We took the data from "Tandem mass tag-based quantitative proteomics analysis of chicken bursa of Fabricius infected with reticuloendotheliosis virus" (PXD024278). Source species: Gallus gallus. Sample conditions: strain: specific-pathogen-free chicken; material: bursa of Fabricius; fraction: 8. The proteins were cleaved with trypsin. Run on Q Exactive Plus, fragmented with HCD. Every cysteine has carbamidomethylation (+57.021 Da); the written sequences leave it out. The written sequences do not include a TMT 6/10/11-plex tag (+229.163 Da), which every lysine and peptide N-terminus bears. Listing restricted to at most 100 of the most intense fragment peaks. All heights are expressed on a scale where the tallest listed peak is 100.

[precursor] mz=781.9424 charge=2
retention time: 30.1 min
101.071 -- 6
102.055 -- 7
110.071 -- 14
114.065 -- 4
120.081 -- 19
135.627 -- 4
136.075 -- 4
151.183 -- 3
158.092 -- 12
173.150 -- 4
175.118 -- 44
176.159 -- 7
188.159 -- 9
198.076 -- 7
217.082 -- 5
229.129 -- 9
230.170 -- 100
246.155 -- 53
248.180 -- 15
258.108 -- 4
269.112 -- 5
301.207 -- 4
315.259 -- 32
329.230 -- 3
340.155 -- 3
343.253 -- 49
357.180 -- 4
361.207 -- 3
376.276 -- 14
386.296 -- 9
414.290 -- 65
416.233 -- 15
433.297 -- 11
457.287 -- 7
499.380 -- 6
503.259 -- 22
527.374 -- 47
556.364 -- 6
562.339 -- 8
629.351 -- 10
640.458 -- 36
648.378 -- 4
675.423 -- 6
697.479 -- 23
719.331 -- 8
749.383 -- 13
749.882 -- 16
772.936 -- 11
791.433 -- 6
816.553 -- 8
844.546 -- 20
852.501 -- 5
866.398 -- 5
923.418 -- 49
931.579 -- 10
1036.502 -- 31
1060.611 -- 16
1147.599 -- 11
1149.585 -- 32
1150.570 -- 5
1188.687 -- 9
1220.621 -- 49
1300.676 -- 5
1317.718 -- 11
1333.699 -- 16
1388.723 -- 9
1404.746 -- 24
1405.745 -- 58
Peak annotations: 101.071 immonium Q, 102.055 immonium E, 120.081 immonium F, 158.092 y1-NH3, 175.118 y1, 217.082 int SE, 229.129 y2-NH3, 230.170 cleaved tag, 246.155 y2, 258.108 int EQ, 315.259 a1, 343.253 b1, 386.296 a2, 414.290 b2, 499.380 a3, 503.259 y4, 527.374 b3, 640.458 b4, 697.479 b5, 719.331 y6, 772.936 prec-H2O++, 816.553 a6, 844.546 b6, 866.398 y7, 923.418 y8, 931.579 b7, 1036.502 y9, 1060.611 b8, 1149.585 y10, 1188.687 b9, 1220.621 y11, 1317.718 b10
Proposed peptides:
1. LALLGFSEQEAR: 99%
Chemical formula: C67[13C]4H116N17[15N]O21
Theoretical neutral mass: 1561.8667 Da
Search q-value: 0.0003
Protein match: Negative regulator of ubiquitin like proteins 1 (NUB1, E1BZ00)
Location: 379-390
Precursor neutral mass: 1561.870 Da
Stretches of unproven order: none